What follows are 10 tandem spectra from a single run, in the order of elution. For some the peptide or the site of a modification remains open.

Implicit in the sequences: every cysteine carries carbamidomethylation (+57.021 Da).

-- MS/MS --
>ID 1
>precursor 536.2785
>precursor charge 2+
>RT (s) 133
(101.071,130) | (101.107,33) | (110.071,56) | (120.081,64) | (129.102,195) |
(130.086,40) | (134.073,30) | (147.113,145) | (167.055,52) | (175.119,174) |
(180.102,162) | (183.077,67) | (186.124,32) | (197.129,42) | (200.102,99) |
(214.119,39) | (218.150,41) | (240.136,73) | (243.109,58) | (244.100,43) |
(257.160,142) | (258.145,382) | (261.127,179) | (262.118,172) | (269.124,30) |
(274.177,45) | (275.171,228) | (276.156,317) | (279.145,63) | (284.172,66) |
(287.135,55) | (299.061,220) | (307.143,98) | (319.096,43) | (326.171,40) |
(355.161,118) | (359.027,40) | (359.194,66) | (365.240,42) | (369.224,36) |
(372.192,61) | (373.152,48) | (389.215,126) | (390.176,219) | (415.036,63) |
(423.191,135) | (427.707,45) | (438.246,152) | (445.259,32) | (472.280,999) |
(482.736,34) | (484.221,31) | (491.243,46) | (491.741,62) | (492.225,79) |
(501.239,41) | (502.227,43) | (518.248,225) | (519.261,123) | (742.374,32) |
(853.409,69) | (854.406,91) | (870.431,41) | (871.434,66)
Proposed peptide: unidentified

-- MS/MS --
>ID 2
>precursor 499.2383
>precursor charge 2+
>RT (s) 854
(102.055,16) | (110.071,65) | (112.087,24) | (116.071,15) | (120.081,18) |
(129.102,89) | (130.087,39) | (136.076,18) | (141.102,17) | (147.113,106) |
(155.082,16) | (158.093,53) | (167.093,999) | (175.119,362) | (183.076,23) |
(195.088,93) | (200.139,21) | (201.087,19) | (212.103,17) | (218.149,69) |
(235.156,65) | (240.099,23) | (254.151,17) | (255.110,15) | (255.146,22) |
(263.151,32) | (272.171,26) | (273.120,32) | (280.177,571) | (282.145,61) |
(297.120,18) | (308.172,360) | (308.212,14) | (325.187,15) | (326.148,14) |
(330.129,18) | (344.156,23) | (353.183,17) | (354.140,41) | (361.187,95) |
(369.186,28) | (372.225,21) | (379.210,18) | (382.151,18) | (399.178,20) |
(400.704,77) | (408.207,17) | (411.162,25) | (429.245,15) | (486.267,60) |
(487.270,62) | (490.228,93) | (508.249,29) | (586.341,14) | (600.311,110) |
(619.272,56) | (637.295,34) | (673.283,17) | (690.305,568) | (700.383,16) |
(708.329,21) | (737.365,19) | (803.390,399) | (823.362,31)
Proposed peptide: HLQEAEDR
Certainty: 0.30
Other possibilities: HLQEEADR 0.05; another sequence or form 0.65
Ion assignments, taking the likeliest candidate: immonium E at 102.055 | immonium H at 110.071 | immonium R-17 at 112.087 | y1-17 at 158.093 | y1 at 175.119 | y2-17 at 273.120 | b3 at 379.210 | y4 at 490.228 | b4 at 508.249 | y5 at 619.272 | b6 at 708.329 | b7 at 823.362

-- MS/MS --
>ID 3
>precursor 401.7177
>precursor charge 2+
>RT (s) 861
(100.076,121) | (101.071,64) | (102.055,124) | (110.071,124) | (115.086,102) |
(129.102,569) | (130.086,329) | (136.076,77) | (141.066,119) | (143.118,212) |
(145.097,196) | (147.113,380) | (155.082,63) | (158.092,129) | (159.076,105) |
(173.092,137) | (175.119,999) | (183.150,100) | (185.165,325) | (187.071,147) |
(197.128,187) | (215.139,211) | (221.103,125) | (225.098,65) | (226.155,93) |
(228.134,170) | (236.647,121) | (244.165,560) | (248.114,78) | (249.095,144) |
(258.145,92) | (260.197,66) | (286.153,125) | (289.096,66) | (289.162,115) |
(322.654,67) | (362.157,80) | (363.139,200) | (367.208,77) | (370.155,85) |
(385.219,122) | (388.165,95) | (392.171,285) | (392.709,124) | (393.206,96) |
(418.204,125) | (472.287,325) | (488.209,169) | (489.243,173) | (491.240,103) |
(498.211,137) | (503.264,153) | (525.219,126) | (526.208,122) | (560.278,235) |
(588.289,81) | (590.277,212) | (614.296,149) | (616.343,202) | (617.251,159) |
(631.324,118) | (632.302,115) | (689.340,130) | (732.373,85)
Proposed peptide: LVEENAK
Certainty: 0.60
Other possibilities: QLAAENR with an M+1 precursor 0.05; another sequence or form 0.35
Ion assignments, taking the likeliest candidate: immonium E at 102.055 | y1-18 at 129.102 | y1-17 at 130.086 | y1 at 147.113 | a2 at 185.165 | p-18^2 at 392.709 | p-17^2 at 393.206 | y5 at 590.277 | y6 at 689.340

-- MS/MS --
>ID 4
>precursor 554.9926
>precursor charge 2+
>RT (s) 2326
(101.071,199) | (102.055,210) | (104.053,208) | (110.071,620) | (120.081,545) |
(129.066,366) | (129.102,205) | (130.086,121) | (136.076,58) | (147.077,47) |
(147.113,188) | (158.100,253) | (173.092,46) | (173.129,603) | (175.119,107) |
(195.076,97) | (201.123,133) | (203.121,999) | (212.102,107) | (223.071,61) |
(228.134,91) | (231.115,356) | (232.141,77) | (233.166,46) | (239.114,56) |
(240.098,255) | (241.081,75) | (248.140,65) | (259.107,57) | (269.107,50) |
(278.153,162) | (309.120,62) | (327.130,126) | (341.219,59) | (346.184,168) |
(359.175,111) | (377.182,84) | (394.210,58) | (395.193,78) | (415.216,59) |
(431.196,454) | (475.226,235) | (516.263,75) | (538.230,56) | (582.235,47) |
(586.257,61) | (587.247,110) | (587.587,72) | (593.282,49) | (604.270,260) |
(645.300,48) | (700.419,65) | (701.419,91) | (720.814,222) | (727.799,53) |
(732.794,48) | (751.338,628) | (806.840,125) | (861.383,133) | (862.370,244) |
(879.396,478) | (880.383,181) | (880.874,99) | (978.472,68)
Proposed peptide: no reliable match
Seems to contain ions of: MVQFEENGR [z=2] - y1 at 175.119 | b2 at 231.115 | y2 at 232.141 | y3 at 346.184 | b3 at 359.175 | y4 at 475.226 | y5 at 604.270 | y6 at 751.338 | y7 at 879.396

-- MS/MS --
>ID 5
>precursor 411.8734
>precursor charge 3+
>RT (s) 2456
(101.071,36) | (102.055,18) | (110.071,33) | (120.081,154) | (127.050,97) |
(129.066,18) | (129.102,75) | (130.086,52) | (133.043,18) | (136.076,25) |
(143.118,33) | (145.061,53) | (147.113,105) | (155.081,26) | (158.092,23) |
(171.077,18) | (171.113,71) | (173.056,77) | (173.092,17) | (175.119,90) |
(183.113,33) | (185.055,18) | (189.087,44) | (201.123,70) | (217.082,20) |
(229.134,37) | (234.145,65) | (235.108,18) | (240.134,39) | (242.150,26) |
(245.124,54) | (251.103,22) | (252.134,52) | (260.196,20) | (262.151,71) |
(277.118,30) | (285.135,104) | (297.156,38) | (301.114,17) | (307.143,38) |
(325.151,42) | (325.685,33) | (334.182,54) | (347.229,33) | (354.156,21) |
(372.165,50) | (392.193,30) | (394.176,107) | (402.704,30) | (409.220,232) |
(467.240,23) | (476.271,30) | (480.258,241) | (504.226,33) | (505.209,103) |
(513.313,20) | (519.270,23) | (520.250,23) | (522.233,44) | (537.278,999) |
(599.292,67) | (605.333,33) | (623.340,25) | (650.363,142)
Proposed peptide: none found

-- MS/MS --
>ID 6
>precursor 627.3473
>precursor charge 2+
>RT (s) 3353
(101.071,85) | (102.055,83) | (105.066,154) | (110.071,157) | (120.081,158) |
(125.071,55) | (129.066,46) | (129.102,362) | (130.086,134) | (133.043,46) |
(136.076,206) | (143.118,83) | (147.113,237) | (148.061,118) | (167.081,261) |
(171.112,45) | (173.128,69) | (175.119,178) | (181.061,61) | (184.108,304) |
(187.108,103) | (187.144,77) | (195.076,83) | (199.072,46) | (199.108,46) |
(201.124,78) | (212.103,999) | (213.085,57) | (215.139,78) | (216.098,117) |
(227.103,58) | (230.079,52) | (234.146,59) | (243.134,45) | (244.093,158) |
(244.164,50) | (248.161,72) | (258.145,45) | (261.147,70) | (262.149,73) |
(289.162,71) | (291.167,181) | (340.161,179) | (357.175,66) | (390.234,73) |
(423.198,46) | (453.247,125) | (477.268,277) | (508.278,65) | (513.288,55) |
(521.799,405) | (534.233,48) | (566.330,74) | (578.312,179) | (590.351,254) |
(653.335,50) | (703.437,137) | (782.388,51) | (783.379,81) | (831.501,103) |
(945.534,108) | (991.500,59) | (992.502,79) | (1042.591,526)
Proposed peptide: no confident match

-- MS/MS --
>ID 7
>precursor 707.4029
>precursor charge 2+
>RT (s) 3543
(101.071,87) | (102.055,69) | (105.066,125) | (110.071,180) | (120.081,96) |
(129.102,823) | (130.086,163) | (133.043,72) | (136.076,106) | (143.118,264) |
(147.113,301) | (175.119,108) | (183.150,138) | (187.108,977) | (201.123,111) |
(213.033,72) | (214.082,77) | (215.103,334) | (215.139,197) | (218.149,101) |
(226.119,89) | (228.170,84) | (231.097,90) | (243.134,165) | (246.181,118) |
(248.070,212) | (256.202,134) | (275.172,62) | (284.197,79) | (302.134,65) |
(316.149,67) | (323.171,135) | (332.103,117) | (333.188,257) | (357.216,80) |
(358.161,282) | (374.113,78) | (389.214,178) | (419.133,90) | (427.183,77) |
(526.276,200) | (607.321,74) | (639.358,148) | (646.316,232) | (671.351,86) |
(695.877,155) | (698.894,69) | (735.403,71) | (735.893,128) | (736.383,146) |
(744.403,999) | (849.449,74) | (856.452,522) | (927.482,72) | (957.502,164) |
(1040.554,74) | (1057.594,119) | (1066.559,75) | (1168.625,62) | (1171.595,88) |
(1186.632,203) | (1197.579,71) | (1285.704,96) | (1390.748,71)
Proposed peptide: not identified

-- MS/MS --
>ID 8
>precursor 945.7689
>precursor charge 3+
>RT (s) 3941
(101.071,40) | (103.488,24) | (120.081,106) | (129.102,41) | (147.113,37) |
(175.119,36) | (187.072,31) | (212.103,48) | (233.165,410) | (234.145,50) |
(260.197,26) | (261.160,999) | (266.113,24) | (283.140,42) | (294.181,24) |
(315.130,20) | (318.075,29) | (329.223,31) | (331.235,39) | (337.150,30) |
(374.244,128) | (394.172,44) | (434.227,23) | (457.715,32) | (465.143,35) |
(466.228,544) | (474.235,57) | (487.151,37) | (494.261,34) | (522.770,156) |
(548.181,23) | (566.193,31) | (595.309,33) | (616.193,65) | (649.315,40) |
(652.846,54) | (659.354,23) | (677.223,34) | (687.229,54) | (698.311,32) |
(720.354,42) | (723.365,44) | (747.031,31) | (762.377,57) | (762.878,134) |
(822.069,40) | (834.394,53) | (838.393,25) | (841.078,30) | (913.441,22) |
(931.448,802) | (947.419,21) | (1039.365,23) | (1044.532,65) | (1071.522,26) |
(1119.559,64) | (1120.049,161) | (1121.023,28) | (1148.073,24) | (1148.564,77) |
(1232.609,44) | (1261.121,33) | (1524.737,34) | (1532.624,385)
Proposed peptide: unidentified

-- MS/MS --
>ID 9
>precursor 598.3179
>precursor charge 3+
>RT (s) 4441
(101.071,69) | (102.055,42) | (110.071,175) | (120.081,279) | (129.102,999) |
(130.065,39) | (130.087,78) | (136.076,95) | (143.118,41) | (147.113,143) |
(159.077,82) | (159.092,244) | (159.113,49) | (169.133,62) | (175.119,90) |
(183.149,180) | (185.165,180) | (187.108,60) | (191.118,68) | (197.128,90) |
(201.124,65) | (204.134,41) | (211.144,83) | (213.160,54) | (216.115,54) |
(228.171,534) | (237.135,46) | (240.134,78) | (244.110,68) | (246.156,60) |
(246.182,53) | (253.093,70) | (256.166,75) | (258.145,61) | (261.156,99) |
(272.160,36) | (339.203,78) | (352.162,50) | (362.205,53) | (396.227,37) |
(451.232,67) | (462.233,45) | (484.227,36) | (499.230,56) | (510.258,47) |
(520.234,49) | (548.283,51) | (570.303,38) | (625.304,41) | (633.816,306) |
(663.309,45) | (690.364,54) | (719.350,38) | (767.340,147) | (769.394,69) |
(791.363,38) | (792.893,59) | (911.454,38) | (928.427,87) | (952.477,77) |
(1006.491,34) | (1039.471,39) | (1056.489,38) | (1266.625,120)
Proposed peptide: unassigned

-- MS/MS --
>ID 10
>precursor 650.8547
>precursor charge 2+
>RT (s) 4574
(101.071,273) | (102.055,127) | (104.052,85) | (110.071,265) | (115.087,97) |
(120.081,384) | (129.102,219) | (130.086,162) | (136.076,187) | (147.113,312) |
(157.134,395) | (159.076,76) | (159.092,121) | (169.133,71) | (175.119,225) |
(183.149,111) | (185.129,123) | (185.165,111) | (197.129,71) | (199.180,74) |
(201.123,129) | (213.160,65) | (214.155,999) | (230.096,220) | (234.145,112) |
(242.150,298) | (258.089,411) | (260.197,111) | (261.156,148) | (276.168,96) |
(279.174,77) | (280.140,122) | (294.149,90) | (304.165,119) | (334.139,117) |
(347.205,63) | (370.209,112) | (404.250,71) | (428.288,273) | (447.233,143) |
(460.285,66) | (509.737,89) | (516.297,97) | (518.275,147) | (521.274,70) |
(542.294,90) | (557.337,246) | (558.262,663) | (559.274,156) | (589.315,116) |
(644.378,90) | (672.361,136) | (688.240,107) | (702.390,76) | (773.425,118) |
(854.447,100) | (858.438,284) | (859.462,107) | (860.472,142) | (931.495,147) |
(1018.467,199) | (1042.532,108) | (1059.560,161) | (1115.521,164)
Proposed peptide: not identified

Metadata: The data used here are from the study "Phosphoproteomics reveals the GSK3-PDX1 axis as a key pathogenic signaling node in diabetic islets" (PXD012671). Species listed for the study: Homo sapiens and Mus musculus. Sample conditions: material: pancreatic islets. The proteins were cleaved with trypsin. The mass spectrometer used was Q Exactive, with HCD as the fragmentation method.